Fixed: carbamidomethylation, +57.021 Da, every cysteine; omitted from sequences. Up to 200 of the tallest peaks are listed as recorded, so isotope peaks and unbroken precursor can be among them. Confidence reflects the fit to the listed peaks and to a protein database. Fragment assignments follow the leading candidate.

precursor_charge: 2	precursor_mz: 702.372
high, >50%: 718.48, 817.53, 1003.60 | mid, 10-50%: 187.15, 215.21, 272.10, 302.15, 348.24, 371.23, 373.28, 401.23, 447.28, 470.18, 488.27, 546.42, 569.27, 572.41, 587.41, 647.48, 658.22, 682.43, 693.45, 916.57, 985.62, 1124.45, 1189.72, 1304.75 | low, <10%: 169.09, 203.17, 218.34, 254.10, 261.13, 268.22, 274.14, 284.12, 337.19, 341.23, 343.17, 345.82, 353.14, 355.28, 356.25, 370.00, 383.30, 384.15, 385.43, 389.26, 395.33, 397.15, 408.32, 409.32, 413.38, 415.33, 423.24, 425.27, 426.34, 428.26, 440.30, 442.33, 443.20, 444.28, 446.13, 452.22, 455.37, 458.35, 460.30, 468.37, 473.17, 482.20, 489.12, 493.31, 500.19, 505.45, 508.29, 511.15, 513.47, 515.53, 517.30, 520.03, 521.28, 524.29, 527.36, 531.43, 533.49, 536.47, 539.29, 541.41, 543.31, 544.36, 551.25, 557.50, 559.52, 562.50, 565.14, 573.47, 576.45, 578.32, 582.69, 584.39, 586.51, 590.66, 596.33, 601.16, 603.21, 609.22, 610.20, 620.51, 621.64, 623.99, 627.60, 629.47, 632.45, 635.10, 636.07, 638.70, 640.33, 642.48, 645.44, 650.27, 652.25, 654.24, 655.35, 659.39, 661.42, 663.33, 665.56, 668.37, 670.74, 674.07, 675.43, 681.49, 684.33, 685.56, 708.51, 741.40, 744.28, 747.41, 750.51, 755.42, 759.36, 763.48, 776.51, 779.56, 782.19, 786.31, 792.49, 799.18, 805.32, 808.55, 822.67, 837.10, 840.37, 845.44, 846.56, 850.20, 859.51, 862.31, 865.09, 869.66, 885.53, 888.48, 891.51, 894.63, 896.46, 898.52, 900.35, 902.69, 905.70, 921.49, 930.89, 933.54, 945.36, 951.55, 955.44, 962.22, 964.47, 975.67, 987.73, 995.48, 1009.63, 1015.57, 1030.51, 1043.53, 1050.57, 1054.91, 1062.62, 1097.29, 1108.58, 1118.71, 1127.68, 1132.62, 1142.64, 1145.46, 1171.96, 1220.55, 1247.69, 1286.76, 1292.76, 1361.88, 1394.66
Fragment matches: 261.13 = y3 +GGK; 348.24 = y4 +S; 447.28 = y5 +V; 546.42 = y6 +V; 647.48 = y7 +T; 718.48 = y8 +A; 817.53 = y9 +V; 916.57 = y10 +V; 1003.60 = y11 +S; 1132.62 = y12 +E; 1189.72 = y13 +G; 1304.75 = y14 +D; 215.21 = b2 +VD; 272.10 = b3 +G; 401.23 = b4 +E; 488.27 = b5 +S; 587.41 = b6 +V; 629.47 = y7-H2O; 985.62 = y11-H2O; 1286.76 = y14-H2O; 383.30 = b4-H2O; 470.18 = b5-H2O; 569.27 = b6-H2O; 668.37 = b7-H2O; 373.28 = a4; 460.30 = a5; 187.15 = a2 or y2-NH3; 693.45 = precursor-H2O++; 489.12 = b5 iso1
Ranked matches:
1) VDGESVVATVVSGGK [0.99]
Molecular formula: C59H102N16O23
Bond coverage: 12 of 14
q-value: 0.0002
Measured neutral mass: 1402.729 Da
Order taken from the database: G13-K15

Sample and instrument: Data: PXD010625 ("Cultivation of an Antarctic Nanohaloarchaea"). Cell pellet bead-beaten in RIPA buffer; proteins separated on 3-8% Tris-acetate gel, silver-stained, sliced by size range, reduced, alkylated, trypsin-digested in gel; nanoLC-MS/MS on Orbitrap Fusion Lumos. The protein sample was treated with trypsin for digestion. Data were collected on Orbitrap Fusion Lumos. Low-resolution MS/MS; allow 0.5 m/z on fragment masses.